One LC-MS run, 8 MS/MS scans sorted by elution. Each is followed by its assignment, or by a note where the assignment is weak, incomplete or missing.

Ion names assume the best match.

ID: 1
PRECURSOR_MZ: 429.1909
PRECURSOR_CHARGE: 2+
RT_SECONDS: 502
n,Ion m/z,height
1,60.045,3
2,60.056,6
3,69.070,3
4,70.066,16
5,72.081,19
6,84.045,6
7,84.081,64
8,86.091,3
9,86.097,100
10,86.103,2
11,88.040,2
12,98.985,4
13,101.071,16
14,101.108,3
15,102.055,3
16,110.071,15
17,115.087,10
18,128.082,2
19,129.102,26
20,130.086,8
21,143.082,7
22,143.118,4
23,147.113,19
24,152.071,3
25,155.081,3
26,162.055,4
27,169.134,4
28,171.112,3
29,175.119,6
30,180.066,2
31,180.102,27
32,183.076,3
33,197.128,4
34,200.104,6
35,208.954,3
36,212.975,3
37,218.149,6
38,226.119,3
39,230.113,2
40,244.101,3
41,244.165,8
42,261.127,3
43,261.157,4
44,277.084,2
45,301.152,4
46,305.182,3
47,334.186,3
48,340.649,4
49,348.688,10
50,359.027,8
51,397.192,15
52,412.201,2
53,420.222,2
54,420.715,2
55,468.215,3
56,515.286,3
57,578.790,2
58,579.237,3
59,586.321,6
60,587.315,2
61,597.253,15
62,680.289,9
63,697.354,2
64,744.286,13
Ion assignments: 147.113 y1 +K, 218.149 y2 +A, 305.182 y3 +S, 468.215 y4 +M[+31.9898], 597.253 y5 +E, 744.286 y6 +M[+15.9949], 261.127 b2 +IM[+15.9949], 129.102 y1-H2O, 130.086 y1-NH3, 579.237 y5-H2O, 680.289 y6-CH4SO, 197.128 b2-CH4SO, 397.192 parent-CH4SO++, 60.045 immonium S, 84.045 immonium E-H2O, 84.081 immonium K-NH3, 86.097 immonium L/I, 101.108 immonium K, 102.055 immonium E
Putative peptide: IM[+15.9949]EM[+31.9898]SAK
Match confidence: probable
Next best: none close
Mods: oxidation on M2 and dioxidation on M4 | Formula: C33H60N8O14S2 | Precursor mass error: +0.2 ppm

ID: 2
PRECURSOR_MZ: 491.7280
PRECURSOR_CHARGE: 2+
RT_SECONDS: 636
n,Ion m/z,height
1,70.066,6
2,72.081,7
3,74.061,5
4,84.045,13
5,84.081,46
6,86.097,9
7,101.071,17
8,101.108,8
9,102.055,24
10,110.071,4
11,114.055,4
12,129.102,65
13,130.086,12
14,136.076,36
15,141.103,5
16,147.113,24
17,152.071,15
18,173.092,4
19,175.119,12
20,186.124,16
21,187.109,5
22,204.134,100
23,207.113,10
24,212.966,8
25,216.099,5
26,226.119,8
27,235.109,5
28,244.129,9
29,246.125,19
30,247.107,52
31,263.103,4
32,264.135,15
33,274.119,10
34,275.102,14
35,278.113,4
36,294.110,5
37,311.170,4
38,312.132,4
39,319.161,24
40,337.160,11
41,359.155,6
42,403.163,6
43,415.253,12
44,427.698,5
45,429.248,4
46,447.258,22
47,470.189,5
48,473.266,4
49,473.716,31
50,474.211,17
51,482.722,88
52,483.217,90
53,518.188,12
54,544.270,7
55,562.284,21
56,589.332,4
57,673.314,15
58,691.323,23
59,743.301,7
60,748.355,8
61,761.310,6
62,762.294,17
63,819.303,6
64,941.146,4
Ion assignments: 147.113 y1 +K, 204.134 y2 +G, 319.161 y3 +D, 447.258 y4 +K, 562.284 y5 +D, 691.323 y6 +E, 427.698 y7++ +Y, 129.102 y1-H2O, 130.086 y1-NH3, 186.124 y2-H2O, 187.109 y2-NH3, 429.248 y4-H2O, 544.270 y5-H2O, 673.314 y6-H2O, 337.160 y6-H2O++, 274.119 b2-H2O, 275.102 b2-NH3, 403.163 b3-H2O, 518.188 b4-H2O, 761.310 b6-H2O, 762.294 b6-NH3, 101.071 a1, 264.135 a2, 482.722 parent-H2O++, 483.217 parent-NH3++, 244.129 internal DK, 359.155 internal DKD, 84.045 immonium E-H2O, 84.081 immonium K-NH3, 101.108 immonium K, 102.055 immonium E, 136.076 immonium Y
Putative peptide: QYEDKDGK
Match confidence: confident
Next best: none close
Mods: none | Formula: C41H63N11O17 | Precursor mass error: +1.1 ppm

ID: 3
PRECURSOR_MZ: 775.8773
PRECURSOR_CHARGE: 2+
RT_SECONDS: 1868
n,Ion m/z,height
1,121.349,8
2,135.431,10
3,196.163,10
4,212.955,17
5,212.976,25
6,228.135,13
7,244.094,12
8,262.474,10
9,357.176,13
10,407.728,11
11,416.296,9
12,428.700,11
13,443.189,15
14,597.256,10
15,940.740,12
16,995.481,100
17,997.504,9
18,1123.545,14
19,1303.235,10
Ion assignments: 597.256 y5, 995.481 y9, 1123.545 y10 +Q, 228.135 b2 +LN, 357.176 b3 +E, 244.094 internal NE, 443.189 internal NEAQ
Putative peptide: LNEAQPSTIATSM[+31.9898]R
Match confidence: unlikely
Next best: none close

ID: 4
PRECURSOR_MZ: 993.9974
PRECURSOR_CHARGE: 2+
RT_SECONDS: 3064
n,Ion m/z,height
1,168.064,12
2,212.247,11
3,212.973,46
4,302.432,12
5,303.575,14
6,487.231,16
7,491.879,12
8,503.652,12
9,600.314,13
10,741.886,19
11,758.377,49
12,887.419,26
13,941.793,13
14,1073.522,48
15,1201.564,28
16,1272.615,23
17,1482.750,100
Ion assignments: 758.377 y7, 887.419 y8 +E, 1073.522 y10 +SV, 1272.615 y12 +AQ, 1482.750 y14 +PL, 487.231 b5-H2O
Putative peptide: AFQGTPLAQSVEGPSENVR
Match confidence: probable
Next best: none close
Mods: none | Formula: C85H135N25O30 | Precursor mass error: -0.2 ppm

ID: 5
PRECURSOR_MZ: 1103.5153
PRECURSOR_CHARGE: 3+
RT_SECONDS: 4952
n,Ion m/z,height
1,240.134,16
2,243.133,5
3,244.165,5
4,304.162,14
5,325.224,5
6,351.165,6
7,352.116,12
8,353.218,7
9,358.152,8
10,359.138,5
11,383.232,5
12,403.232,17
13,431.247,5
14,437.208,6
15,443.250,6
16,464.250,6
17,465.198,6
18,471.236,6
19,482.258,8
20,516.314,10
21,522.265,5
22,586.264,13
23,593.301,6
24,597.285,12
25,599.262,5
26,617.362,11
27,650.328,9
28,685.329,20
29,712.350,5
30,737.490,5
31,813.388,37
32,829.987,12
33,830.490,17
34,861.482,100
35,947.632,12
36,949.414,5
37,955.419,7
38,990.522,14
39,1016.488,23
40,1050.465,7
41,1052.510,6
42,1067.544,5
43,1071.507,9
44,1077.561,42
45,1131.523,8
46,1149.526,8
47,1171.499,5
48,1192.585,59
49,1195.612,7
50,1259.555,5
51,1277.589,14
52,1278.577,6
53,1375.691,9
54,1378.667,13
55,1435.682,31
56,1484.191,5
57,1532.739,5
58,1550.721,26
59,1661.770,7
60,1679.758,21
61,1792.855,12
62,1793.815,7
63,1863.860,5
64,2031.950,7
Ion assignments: 304.162 y2 +ER, 403.232 y3 +V, 516.314 y4 +L, 617.362 y5 +T, 861.482 y7 +PF, 431.247 y7++, 990.522 y8 +E, 1077.561 y9 +S, 1192.585 y10 +D, 1378.667 y11 +W, 1435.682 y12 +G, 1550.721 y13 +D, 1679.758 y14 +E, 1792.855 y15 +L, 1863.860 y16 +A, 2031.950 y18 +PA, 1016.488 y18++, 352.116 b3 +TVC[+47.9847], 465.198 b4 +I, 1050.465 b9, 1149.526 b10 +V, 1277.589 b11 +Q, 1661.770 y14-H2O, 1071.507 y19-H2O++, 1131.523 b10-H2O, 1259.555 b11-H2O, 437.208 a4, 240.134 internal PAA, 243.133 internal LE, 353.218 internal PAAL, 358.152 internal YGH, 359.138 internal DGW, 443.250 internal TLVE, 471.236 internal IYGH, 482.258 internal PAALE, 597.285 internal PAALED
Putative peptide: TVC[+47.9847]IYGHLDVQPAALEDGWDSEPFTLVER
Match confidence: probable
Next best: none close
Mods: trioxidation on C3 | Formula: C146H218N36O50S | Precursor mass error: -3.1 ppm

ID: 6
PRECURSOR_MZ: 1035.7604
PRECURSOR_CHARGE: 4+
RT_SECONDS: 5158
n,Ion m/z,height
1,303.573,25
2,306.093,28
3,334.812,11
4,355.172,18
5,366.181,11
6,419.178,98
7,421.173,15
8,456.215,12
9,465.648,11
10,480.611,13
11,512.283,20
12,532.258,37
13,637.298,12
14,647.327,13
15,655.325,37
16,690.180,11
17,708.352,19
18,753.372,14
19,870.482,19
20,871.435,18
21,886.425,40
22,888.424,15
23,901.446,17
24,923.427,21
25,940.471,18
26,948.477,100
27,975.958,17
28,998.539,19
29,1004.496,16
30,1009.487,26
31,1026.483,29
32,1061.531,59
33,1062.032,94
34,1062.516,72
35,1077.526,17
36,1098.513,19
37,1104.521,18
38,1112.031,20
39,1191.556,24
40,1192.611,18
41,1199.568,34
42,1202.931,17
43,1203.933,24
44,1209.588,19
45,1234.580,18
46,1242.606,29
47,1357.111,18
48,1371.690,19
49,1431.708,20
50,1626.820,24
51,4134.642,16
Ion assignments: 647.327 y5, 948.477 y16++, 1061.531 y18++ +PE, 1112.031 y19++ +T, 1242.606 y22++ +SSS, 306.093 b2 +C[+71.0371]M, 419.178 b3 +L, 532.258 b4 +L, 886.425 b7 +PWA, 1199.568 b10 +PTD, 871.435 y7-H2O, 1004.496 y17-NH3++, 655.325 internal PTDLLD, 1062.032 y18++ 13C
Putative peptide: C[+71.0371]MLLPWAPTDLLDLSSSTPEPPAEHYQAILEENKEK at M+3
Match confidence: probable
Next best: none close
Mods: propionamide on C1 | Formula: C184H286N44O60S2

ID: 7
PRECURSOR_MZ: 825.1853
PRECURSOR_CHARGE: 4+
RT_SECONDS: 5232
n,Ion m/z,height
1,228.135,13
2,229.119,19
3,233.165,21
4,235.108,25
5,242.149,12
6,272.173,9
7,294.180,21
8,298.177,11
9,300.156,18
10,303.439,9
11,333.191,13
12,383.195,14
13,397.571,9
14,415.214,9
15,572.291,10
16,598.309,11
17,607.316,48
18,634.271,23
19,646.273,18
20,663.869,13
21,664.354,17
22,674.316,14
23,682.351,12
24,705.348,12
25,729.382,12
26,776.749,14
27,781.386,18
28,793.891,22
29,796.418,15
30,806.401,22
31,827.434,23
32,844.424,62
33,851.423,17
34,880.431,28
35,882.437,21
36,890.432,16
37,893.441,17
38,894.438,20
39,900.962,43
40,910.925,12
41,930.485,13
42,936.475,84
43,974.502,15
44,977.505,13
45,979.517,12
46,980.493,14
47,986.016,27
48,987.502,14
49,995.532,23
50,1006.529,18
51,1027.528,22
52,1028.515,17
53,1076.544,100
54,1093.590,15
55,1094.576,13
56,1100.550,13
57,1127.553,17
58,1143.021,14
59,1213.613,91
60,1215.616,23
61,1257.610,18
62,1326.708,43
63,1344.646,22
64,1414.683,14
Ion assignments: 294.180 y2 +FK, 880.431 y8, 979.517 y9 +V, 1076.544 y10 +P, 1344.646 y12 +MH, 729.382 y13++ +L, 793.891 y14++ +E, 844.424 y15++ +T, 900.962 y16++ +I, 936.475 y17++ +A, 986.016 y18++ +V, 827.434 b8, 1213.613 b12, 607.316 b12++, 1326.708 b13 +L, 663.869 b13++, 806.401 y7-NH3, 977.505 y18-NH3++, 598.309 b12-H2O++, 228.135 internal QV, 229.119 internal DL, 300.156 internal LAD
Putative peptide: AFLTGSHISLADLVAITELMHPVGAGC[+71.0371]QVFK at M+1
Match confidence: probable
Next best: none close
Mods: propionamide on C27 | Formula: C149H238N38O42S2

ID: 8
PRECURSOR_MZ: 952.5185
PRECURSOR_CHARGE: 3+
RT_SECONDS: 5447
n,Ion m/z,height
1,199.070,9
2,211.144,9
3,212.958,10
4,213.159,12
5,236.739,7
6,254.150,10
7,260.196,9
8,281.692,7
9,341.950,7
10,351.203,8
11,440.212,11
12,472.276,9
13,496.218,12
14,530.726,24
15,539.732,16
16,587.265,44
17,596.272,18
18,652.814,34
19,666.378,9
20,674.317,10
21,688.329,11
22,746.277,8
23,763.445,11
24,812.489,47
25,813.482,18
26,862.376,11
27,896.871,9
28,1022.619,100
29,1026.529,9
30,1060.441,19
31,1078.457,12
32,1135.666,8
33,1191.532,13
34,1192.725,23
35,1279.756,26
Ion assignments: 260.196 y2 +LK, 812.489 y7, 1022.619 y9 +PI, 1192.725 y11 +GL, 1279.756 y12 +S, 862.376 b7, 1078.457 b9 +ES, 1191.532 b10 +I, 746.277 b6-NH3, 1060.441 b9-H2O, 211.144 internal LP, 213.159 internal LV, 440.212 internal PNEV, 666.378 internal PNEVLL
Putative peptide: QMM[+15.9949]ENLVESILASLSGLPIPNEVLLK at M+1
Match confidence: possible
Next best: QM[+15.9949]MENLVESILASLSGLPIPNEVLLK at M+1, possible
The fragments leave the site open.

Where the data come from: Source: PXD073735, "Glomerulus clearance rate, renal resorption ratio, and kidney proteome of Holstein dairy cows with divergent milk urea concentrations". In terms of species, the sample is from Bos taurus. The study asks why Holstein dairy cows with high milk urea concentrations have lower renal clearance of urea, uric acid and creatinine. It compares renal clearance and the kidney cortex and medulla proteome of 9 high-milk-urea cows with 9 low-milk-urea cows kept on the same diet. Conditions of this sample: strain: German Holstein; material: kidney cortex and medulla; medium: total mixed ration, 15% crude protein. Proteins were proteolysed with trypsin. The spectra were recorded on Q Exactive HF.